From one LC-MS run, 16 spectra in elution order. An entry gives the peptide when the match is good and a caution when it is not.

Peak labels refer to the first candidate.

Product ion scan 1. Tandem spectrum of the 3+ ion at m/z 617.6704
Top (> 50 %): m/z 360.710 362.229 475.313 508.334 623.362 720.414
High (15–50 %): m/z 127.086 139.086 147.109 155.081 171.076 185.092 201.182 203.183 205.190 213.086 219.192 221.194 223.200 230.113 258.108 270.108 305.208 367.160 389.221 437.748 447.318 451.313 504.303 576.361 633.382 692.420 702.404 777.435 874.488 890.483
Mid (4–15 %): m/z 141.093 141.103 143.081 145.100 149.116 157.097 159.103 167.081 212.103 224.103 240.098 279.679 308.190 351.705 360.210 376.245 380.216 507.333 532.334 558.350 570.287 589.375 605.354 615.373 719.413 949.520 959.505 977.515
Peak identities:
* 451.313 = y1 +K(+304.21)
* 508.334 = y2 +G
* 623.362 = y3 +D
* 360.710 = y4 2+ +P
* 777.435 = y5 +G
* 389.221 = y5 2+
* 874.488 = y6 +P
* 437.748 = y6 2+
* 362.229 = b1 +(+304.21)-G
* 475.313 = b2 +L
* 576.361 = b3 +T
* 633.382 = b4 +G
* 720.414 = b5 +S
* 890.483 = b7 +P(+15.99)G
* 977.515 = b8 +S
* 605.354 = y3-H2O
* 351.705 = y4-H2O 2+
* 380.216 = y5-H2O 2+
* 558.350 = b3-H2O
* 615.373 = b4-H2O
* 702.404 = b5-H2O
* 959.505 = b8-H2O
* 447.318 = a2
* 692.420 = a5
* 949.520 = a8
* 127.086 = int PG-CO
* 143.081 = int P(+15.99)G-CO
* 155.081 = int PG
* 157.097 = int SP-CO
* 167.081 = int SP-H2O
* 171.076 = int P(+15.99)G
* 185.092 = int SP
* 213.086 = int PD
* 240.098 = int GSP(+15.99)-H2O
* 258.108 = int GSP(+15.99)
* 270.108 = int GPD
* 367.160 = int PGPD
* 305.208 = cleaved tag
Proposed peptide: (+304.21)-GLTGSP(+15.99)GSPGPDGK(+304.21)
Estimated confidence: 70%
Also possible: none in contention

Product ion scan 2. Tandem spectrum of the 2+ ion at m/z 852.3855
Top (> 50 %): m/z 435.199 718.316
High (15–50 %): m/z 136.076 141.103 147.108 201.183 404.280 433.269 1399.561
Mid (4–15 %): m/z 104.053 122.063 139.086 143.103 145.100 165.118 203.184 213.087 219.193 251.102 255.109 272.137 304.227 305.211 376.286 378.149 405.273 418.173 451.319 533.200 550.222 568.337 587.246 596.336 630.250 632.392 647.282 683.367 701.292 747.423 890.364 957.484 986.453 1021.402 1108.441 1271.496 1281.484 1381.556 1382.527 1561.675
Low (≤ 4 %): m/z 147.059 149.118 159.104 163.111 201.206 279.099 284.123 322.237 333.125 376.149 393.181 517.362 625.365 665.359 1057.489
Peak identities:
* 272.137 = y2 +D(-18.01)R
* 435.199 = y3 +Y
* 550.222 = y4 +D
* 647.282 = y5 +P
* 718.316 = y6 +A
* 890.364 = y8 +GD
* 1021.402 = y9 +M
* 1108.441 = y10 +S
* 1271.496 = y11 +Y
* 433.269 = b1 +(+304.21)-Q
* 596.336 = b2 +Y
* 683.367 = b3 +S
* 986.453 = b6 +MGD
* 1057.489 = b7 +A
* 255.109 = y2-NH3
* 418.173 = y3-NH3
* 533.200 = y4-NH3
* 630.250 = y5-NH3
* 701.292 = y6-NH3
* 665.359 = b3-H2O
* 405.273 = a1
* 568.337 = a2
* 213.087 = int PD
* 251.102 = int YS
* 279.099 = int DY
* 284.123 = int DAP
* 376.149 = int PDY
* 104.053 = imm. M
* 136.076 = imm. Y
* 305.211 = cleaved tag
Proposed peptide: (+304.21)-QYSMGDAPDYD(-18.01)R
Estimated confidence: 80%
Also possible: none in contention

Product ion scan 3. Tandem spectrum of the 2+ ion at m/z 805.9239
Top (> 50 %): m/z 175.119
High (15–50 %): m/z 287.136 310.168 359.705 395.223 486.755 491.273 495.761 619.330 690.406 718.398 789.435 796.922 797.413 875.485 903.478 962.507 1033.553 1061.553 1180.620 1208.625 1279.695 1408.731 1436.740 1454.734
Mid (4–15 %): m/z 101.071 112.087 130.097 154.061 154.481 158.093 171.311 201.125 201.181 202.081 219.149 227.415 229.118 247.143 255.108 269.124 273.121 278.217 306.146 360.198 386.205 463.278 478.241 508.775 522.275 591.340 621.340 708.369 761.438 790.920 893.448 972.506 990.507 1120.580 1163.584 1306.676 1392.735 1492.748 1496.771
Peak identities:
* 175.119 = y1 +R
* 621.340 = y5
* 708.369 = y6 +S
* 893.448 = y8 +AN
* 1120.580 = y10 +QV
* 491.273 = b1 +(+304.21)-E(+57.02)
* 619.330 = b2 +Q
* 718.398 = b3 +V
* 789.435 = b4 +A
* 903.478 = b5 +N
* 990.507 = b6 +S
* 1061.553 = b7 +A
* 1208.625 = b8 +F
* 1436.740 = b10 +VE
* 158.093 = y1-NH3
* 287.136 = y2-NH3
* 386.205 = y3-NH3
* 972.506 = b6-H2O
* 463.278 = a1
* 591.340 = a2
* 690.406 = a3
* 875.485 = a5
* 1033.553 = a7
* 1180.620 = a8
* 1408.731 = a10
* 796.922 = precursor-H2O 2+
* 797.413 = precursor-NH3 2+
* 201.125 = int VE-CO
* 202.081 = int NS
* 219.149 = int FV-CO
* 229.118 = int VE
* 247.143 = int FV
* 255.108 = int ANS-H2O
* 273.121 = int ANS
* 306.146 = int SAF
* 101.071 = imm. Q
* 112.087 = imm. R-NH3
Proposed peptide: (+304.21)-E(+57.02)QVANSAFVER
Estimated confidence: 90%
Also possible: none in contention
Precursor mass error: -2.1 ppm
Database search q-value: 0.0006

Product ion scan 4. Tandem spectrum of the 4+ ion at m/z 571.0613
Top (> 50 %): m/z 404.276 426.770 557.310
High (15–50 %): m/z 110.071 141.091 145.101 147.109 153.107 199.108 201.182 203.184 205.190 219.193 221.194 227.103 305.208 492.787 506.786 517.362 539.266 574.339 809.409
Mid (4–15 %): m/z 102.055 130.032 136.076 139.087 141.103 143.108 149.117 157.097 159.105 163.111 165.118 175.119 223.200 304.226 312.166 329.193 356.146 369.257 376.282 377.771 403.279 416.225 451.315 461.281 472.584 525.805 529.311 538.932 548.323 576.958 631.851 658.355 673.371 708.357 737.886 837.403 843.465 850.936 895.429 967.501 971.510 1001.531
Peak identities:
* 175.119 = y1 +R
* 329.193 = y3 +PG
* 416.225 = y4 +S
* 529.311 = y5 +L
* 658.355 = y6 +E
* 574.339 = y8 2+ +GK(+304.21)
* 631.851 = y9 2+ +N(+0.98)
* 404.276 = b1 +(+304.21)-V
* 517.362 = b2 +I
* 312.166 = y3-NH3
* 1001.531 = b6-H2O
* 376.282 = a1
* 356.146 = int PEE
* 102.055 = imm. E
Proposed peptide: (+304.21)-VIPEEM(+15.99)N(+0.98)GK(+304.21)ELSPGR
Estimated confidence: 90%
Also possible: none in contention
Precursor mass error: -3.7 ppm

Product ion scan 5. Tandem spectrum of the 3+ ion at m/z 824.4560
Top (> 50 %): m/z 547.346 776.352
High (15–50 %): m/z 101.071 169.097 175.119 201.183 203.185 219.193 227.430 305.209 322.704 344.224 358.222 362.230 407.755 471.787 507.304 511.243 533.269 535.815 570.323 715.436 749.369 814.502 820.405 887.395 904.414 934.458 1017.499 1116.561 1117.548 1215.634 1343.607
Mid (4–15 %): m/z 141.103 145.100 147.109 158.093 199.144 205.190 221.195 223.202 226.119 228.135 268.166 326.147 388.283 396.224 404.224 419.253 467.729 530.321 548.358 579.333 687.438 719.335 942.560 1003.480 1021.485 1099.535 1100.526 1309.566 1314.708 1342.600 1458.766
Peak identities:
* 175.119 = y1 +R
* 404.224 = y3 +TQ
* 533.269 = y4 +E
* 719.335 = y6 +GE
* 776.352 = y7 +G
* 904.414 = y8 +Q
* 1017.499 = y9 +L
* 1116.561 = y10 +V
* 1215.634 = y11 +V
* 1314.708 = y12 +V
* 1458.766 = y14 +GS
* 547.346 = b2 +(+304.21)-KN
* 322.704 = b3 2+ +P
* 715.436 = b4 +A
* 358.222 = b4 2+
* 814.502 = b5 +V
* 407.755 = b5 2+
* 942.560 = b6 +Q
* 471.787 = b6 2+
* 507.304 = b7 2+ +A
* 535.815 = b8 2+ +G
* 579.333 = b9 2+ +S
* 158.093 = y1-NH3
* 887.395 = y8-NH3
* 1099.535 = y10-NH3
* 530.321 = b2-NH3
* 570.323 = b9-H2O 2+
* 141.103 = int PA-CO
* 169.097 = int PA
* 199.144 = int VV
* 228.135 = int VQ
* 268.166 = int PAV
* 396.224 = int PAVQ
* 101.071 = imm. Q
Proposed peptide: (+304.21)-KNPAVQAGSVVVLQGGEETQR
Estimated confidence: 85%
Also possible: K(+304.21)NPAVQAGSVVVLQGGEETQR (confidence 15%)
The fragments leave the site open.
Precursor mass error: +0.6 ppm
Species: Capra hircus

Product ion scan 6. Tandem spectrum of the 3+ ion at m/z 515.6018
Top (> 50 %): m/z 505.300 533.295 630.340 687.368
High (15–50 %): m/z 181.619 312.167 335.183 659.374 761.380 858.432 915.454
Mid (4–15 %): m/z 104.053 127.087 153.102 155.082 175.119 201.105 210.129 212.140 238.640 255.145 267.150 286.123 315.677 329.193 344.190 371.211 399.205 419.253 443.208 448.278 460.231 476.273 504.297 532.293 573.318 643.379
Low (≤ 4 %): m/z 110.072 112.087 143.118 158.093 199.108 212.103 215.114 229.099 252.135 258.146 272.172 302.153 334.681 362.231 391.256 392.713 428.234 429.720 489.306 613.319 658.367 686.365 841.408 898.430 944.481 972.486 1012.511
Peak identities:
* 175.119 = y1 +R
* 392.713 = y9 2+
* 1012.511 = y13
* 362.231 = b1 +(+304.21)-G
* 419.253 = b2 +G
* 476.273 = b3 +G
* 533.295 = b4 +G
* 761.380 = b8
* 158.093 = y1-NH3
* 391.256 = a2
* 448.278 = a3
* 505.300 = a4
* 112.087 = imm. R-NH3
Proposed peptide: (+304.21)-GGGGGGGGGGGGGAPRR
Estimated confidence: 60%
Also possible: none in contention

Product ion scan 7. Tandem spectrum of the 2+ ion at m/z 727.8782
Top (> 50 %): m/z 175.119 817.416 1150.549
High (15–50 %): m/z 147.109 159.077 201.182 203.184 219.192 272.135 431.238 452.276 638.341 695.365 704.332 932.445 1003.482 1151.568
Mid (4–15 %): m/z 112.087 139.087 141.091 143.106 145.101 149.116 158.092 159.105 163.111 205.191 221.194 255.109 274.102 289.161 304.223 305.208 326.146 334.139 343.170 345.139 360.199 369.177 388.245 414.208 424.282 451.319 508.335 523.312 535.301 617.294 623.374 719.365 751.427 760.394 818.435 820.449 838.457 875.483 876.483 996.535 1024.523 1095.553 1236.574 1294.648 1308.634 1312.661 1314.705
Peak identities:
* 175.119 = y1 +R
* 289.161 = y2 +N
* 360.199 = y3 +A
* 431.238 = y4 +A
* 617.294 = y5 +E(+57.02)
* 704.332 = y6 +S
* 817.416 = y7 +L
* 932.445 = y8 +D
* 1003.482 = y9 +A
* 452.276 = b1 +(+304.21)-F
* 523.312 = b2 +A
* 638.341 = b3 +D
* 751.427 = b4 +L
* 838.457 = b5 +S
* 1024.523 = b6 +E(+57.02)
* 1095.553 = b7 +A
* 158.092 = y1-NH3
* 272.135 = y2-NH3
* 343.170 = y3-NH3
* 414.208 = y4-NH3
* 820.449 = b5-H2O
* 424.282 = a1
* 996.535 = a6
* 719.365 = precursor-NH3 2+
* 274.102 = int SE(+57.02)
* 345.139 = int SE(+57.02)A
* 112.087 = imm. R-NH3
Proposed peptide: (+304.21)-FADLSE(+57.02)AANR
Estimated confidence: 90%
Also possible: none in contention
Precursor mass error: -3.4 ppm
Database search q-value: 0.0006
Species: Capra hircus

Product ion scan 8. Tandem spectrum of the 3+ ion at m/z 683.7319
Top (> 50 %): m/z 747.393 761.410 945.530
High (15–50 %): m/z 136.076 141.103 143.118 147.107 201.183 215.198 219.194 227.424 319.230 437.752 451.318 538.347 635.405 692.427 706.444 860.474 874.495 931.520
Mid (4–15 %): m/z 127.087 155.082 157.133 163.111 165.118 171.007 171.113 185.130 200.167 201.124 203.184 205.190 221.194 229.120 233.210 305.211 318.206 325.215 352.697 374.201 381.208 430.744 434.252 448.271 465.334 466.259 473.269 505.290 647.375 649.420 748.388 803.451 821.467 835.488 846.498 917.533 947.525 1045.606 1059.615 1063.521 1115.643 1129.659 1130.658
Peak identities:
* 451.318 = y1 +K(+304.21)
* 538.347 = y2 +S
* 635.405 = y3 +P
* 318.206 = y3 2+
* 692.427 = y4 +G
* 821.467 = y5 +E
* 448.271 = b1 +(+304.21)-E(+14.02)
* 647.375 = b4 +AGA
* 761.410 = b6 +GG
* 874.495 = b7 +L
* 945.530 = b8 +A
* 1129.659 = b10 +IA
* 803.451 = y5-H2O
* 846.498 = a7
* 917.533 = a8
* 305.211 = cleaved tag
* 1130.658 = b10 isotope
Proposed peptide: (+304.21)-E(+14.02)AGAGGLAIAVEGPSK(+304.21)
Estimated confidence: 80%
Also possible: none in contention

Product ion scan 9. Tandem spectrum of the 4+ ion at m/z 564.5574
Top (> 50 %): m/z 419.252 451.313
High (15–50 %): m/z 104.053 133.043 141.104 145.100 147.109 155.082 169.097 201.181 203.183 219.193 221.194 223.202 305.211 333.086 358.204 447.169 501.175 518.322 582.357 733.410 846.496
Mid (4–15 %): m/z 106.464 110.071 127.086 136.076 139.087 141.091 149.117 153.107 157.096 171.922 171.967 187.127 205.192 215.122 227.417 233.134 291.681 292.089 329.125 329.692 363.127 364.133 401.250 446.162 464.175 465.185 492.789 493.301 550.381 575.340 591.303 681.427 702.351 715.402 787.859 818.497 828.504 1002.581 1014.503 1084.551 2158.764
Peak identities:
* 451.313 = y1 +K(+304.21)
* 582.357 = y2 +M
* 291.681 = y2 2+
* 681.427 = y3 +V
* 1084.551 = y7
* 591.303 = y8 2+ +P
* 419.252 = b1 +(+304.21)-N
* 518.322 = b2 +V
* 575.340 = b3 +G
* 733.410 = b5 +TG
* 846.496 = b6 +L
* 1002.581 = b8 +VG
* 715.402 = b5-H2O
* 818.497 = a6
* 329.125 = int PAC(+57.02)
* 333.086 = int C(+57.02)GD
* 501.175 = int PAC(+57.02)GD
* 104.053 = imm. M
* 133.043 = imm. C(cam)
* 305.211 = cleaved tag
Proposed peptide: (+304.21)-NVGTGLVGAPAC(+57.02)GDVMK(+304.21) as its M+1 isotope
Estimated confidence: 99%
Also possible: none in contention
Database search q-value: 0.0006

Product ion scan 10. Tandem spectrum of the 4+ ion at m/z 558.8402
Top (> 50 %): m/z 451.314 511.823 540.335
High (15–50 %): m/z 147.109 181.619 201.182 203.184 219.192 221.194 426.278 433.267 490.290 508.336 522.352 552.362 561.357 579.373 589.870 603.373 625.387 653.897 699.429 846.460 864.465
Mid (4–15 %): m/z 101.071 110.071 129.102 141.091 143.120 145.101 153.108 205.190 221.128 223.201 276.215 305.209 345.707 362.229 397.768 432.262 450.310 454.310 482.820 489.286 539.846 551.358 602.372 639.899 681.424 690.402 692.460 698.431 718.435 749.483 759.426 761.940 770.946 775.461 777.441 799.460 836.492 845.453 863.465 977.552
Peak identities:
* 451.314 = y1 +K(+304.21)
* 522.352 = y2 +A
* 692.460 = y4 +GL
* 362.229 = b1 +(+304.21)-G
* 397.768 = b2 2+ +K(+304.21)
* 454.310 = b3 2+ +L
* 540.335 = b4 2+ +D(+57.02)
* 589.870 = b5 2+ +V
* 653.897 = b6 2+ +Q
* 770.946 = b8 2+ +FS
* 799.460 = b9 2+ +G
* 718.435 = b7-H2O 2+
* 761.940 = b8-H2O 2+
* 101.071 = imm. Q
* 305.209 = cleaved tag
Proposed peptide: (+304.21)-GK(+304.21)LD(+57.02)VQFSGLAK(+304.21)
Estimated confidence: 65%
Also possible: none in contention

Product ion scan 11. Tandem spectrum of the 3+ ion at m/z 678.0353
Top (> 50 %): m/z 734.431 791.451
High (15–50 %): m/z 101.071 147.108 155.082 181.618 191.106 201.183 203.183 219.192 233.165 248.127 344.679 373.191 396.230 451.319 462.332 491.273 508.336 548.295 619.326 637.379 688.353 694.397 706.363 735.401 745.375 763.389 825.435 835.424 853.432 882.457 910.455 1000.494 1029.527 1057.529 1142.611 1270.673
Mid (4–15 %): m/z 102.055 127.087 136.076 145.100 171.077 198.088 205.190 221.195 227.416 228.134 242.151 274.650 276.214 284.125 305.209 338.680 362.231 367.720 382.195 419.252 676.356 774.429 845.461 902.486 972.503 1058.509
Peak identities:
* 451.319 = y1 +K(+304.21)
* 637.379 = y2 +E(+57.02)
* 694.397 = y3 +G
* 791.451 = y4 +P
* 396.230 = y4 2+
* 362.231 = b1 +(+304.21)-G
* 491.273 = b2 +E
* 619.326 = b3 +Q
* 706.363 = b4 +S
* 853.432 = b5 +F
* 1000.494 = b6 +F
* 774.429 = y4-NH3
* 902.486 = y5-NH3
* 688.353 = b4-H2O
* 835.424 = b5-H2O
* 825.435 = a5
* 972.503 = a6
* 101.071 = imm. Q
* 102.055 = imm. E
* 305.209 = cleaved tag
Proposed peptide: (+304.21)-GEQSFFLQPGE(+57.02)K(+304.21)
Estimated confidence: 75%
Also possible: none in contention

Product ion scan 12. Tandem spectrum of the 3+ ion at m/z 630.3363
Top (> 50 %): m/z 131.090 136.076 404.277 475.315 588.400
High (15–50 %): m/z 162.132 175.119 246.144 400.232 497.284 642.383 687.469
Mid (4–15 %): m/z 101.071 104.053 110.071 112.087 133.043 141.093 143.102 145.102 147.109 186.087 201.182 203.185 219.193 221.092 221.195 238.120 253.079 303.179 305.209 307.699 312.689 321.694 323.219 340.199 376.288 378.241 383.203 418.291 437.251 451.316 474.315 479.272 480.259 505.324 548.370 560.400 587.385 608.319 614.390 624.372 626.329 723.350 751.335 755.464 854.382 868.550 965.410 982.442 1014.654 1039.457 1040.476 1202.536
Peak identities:
* 175.119 = y1 +R
* 303.179 = y3 +GA
* 400.232 = y4 +P
* 497.284 = y5 +P
* 626.329 = y6 +E
* 723.350 = y7 +N(-17.03)
* 854.382 = y8 +M
* 982.442 = y9 +Q
* 1039.457 = y10 +G
* 1202.536 = y11 +Y
* 404.277 = b1 +(+304.21)-V
* 475.315 = b2 +A
* 588.400 = b3 +L
* 687.469 = b4 +V
* 383.203 = y4-NH3
* 480.259 = y5-NH3
* 608.319 = y6-H2O
* 965.410 = y9-NH3
* 376.288 = a1
* 560.400 = a3
* 186.087 = int GQ
* 221.092 = int YG
* 101.071 = imm. Q
* 104.053 = imm. M
* 112.087 = imm. R-NH3
* 136.076 = imm. Y
Proposed peptide: (+304.21)-VALVYGQMN(-17.03)EPPGAR
Estimated confidence: 65%
Also possible: (+304.21)-VALVYGQ(-17.03)MNEPPGAR (confidence 5%)
The fragments leave the site open.

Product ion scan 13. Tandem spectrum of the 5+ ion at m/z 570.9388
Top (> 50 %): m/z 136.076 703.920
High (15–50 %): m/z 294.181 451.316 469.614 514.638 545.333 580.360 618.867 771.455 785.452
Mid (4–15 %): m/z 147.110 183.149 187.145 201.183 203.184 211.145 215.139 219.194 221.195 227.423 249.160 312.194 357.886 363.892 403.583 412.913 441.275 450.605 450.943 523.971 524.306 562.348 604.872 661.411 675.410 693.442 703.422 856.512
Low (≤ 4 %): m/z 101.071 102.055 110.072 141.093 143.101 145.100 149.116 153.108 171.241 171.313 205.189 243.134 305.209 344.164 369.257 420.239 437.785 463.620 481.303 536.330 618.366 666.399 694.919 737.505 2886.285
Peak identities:
* 451.316 = y1 +K(+304.21)
* 580.360 = y2 +E
* 693.442 = y3 +L
* 856.512 = y4 +Y
* 737.505 = b1 +(+304.21)-K(+304.21)
* 369.257 = b1 2+
* 437.785 = b2 2+ +H
* 481.303 = b3 2+ +S
* 545.333 = b4 2+ +Q
* 363.892 = b4 3+
* 618.867 = b5 2+ +F
* 412.913 = b5 3+
* 675.410 = b6 2+ +I
* 450.605 = b6 3+
* 703.920 = b7 2+ +G
* 469.614 = b7 3+
* 785.452 = b8 2+ +Y
* 523.971 = b8 3+
* 562.348 = y2-H2O
* 420.239 = y4-NH3 2+
* 536.330 = b4-H2O 2+
* 666.399 = b6-H2O 2+
* 694.919 = b7-H2O 2+
* 183.149 = int PI-CO
* 187.145 = int IT-CO
* 211.145 = int PI
* 215.139 = int IT
* 243.134 = int LE
* 101.071 = imm. Q
* 102.055 = imm. E
* 110.072 = imm. H
* 136.076 = imm. Y
* 305.209 = cleaved tag
* 450.943 = b6 3+ isotope
* 524.306 = b8 3+ isotope
Proposed peptide: (+304.21)-K(+304.21)HSQFIGYPITLYLEK(+304.21) as its M+1 isotope
Estimated confidence: 99%
Also possible: none in contention
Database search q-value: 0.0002

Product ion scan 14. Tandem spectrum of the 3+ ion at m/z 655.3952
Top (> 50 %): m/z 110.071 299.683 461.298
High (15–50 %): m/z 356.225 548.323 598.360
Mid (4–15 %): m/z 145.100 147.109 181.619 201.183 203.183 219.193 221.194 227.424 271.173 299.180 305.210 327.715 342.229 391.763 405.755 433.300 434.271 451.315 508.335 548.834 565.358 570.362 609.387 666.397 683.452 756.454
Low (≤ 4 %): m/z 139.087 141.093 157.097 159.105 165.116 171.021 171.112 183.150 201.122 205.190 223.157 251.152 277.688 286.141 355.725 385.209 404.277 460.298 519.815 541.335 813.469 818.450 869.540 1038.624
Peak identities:
* 451.315 = y1 +K(+304.21)
* 508.335 = y2 +G
* 609.387 = y3 +T
* 756.454 = y4 +F
* 869.540 = y5 +I
* 404.277 = b1 +(+304.21)-V
* 598.360 = b2 +H(+57.02)
* 299.683 = b2 2+
* 356.225 = b3 2+ +L
* 405.755 = b4 2+ +V
* 434.271 = b5 2+ +G
* 548.323 = b7 2+ +ID
* 570.362 = a2
* 683.452 = a3
* 157.097 = int VG
* 171.112 = int GI
* 385.209 = int VGID
* 110.071 = imm. H
* 305.210 = cleaved tag
Proposed peptide: (+304.21)-VH(+57.02)LVGIDIFTGK(+304.21)
Estimated confidence: 55%
Also possible: none in contention

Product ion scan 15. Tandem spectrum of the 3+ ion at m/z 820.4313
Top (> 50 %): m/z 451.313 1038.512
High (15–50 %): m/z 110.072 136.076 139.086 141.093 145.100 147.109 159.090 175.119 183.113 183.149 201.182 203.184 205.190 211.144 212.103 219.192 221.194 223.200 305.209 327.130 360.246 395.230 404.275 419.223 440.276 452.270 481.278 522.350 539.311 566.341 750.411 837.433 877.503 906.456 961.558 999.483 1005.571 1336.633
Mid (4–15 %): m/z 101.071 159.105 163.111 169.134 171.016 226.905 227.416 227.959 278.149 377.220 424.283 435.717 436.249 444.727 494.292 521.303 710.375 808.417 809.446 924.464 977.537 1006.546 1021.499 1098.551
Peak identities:
* 451.313 = y1 +K(+304.21)
* 566.341 = y2 +D
* 809.446 = y4 +GW
* 999.483 = y6 +SC
* 1098.551 = y7 +V
* 539.311 = b2 +(+304.21)-FS
* 750.411 = b4 +PN
* 837.433 = b5 +S
* 924.464 = b6 +S
* 1038.512 = b7 +N
* 521.303 = b2-H2O
* 906.456 = b6-H2O
* 1021.499 = b7-NH3
* 424.283 = a1
* 159.090 = imm. W
* 305.209 = cleaved tag
Proposed peptide: (+304.21)-FSPNSSNPIIVSCGWDK(+304.21)
Estimated confidence: 99%
Also possible: none in contention
Precursor mass error: -2.2 ppm

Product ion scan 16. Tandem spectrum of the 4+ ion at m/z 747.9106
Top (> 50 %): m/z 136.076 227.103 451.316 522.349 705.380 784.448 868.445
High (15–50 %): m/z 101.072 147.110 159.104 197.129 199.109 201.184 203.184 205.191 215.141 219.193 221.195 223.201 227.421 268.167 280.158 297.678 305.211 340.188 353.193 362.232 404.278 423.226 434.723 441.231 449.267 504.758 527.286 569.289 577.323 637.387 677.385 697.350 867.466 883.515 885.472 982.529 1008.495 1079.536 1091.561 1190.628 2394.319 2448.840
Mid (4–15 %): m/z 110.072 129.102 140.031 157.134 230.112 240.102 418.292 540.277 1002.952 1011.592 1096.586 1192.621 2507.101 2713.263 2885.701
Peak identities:
* 451.316 = y1 +K(+304.21)
* 522.349 = y2 +A
* 784.448 = y4 +FD
* 883.515 = y5 +V
* 677.385 = y9 2+
* 362.232 = b1 +(+304.21)-G
* 449.267 = b2 +S
* 577.323 = b3 +Q
* 705.380 = b4 +Q
* 868.445 = b5 +Y
* 340.188 = int PEL
* 441.231 = int PELT
* 569.289 = int PELTQ
* 697.350 = int PELTQQ
* 101.072 = imm. Q
* 136.076 = imm. Y
* 305.211 = cleaved tag
Proposed peptide: (+304.21)-GSQQYRALTVPELTQQVFDAK(+304.21) as its M+1 isotope
Estimated confidence: 75%
Also possible: (+304.21)-GSQQYRALTVPELTQ(+0.98)QVFDAK(+304.21) (confidence 15%); (+304.21)-GSQQYRALTVPELTQQ(+0.98)VFDAK(+304.21) (confidence 5%)
Deamidation and a 13C precursor both add about 1 Da.
Species: Capra hircus

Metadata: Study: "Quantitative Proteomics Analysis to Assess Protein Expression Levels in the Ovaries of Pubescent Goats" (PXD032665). The sample comes from Capra hircus. The sample: strain: Anhui white goat; material: ovary; itraq mix: prepubertal and pubertal ovaries. Proteolysis: trypsin. Acquired on Q Exactive HF.